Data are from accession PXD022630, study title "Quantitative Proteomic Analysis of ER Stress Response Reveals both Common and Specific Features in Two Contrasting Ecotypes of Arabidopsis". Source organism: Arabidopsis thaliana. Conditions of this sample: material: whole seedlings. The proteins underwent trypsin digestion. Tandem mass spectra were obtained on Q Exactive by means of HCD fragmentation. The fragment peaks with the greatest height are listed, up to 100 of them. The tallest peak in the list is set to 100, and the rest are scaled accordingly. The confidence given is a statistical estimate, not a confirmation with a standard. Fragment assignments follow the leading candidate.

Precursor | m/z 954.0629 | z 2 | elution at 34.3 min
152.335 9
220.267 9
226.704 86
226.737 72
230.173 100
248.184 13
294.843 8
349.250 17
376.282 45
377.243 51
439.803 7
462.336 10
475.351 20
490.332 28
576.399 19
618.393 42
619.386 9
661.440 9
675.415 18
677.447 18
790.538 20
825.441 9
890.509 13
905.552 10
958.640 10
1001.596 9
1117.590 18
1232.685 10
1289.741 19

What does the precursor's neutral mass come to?
Multiplying (m/z − 1.00728) by 2 gives a neutral mass of 1906.111 Da.

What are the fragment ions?
y(1)+ (376.28) | y(2)+ (475.35) | y(3)+ (576.40) | y(4)+ (677.45) | y(5)+ (790.54) | y(6)+ (905.55) | y(10)+ (1289.74) | b(1)+ (377.24) | b(2)+ (490.33) | b(3)+ (618.39) | b(4)+ (675.42) | b(8)+ (1117.59) | a(1)+ (349.25) | a(2)+ (462.34) | tag ion (230.17) | b(3)+ iso1 (619.39)

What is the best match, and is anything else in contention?
[TMT6plex]-FLQGPETDLTTVK[TMT6plex] [99%]

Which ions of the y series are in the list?
y1, y2, y3, y4, y5, y6 and y10.

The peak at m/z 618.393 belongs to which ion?
The ion observed at m/z 618.393 is b(3)+. It represents the first 3 residues (FLQ), charge 1+.

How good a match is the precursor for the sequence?
Using the theoretical m/z of 954.0481, one obtains an error of +15.5 ppm.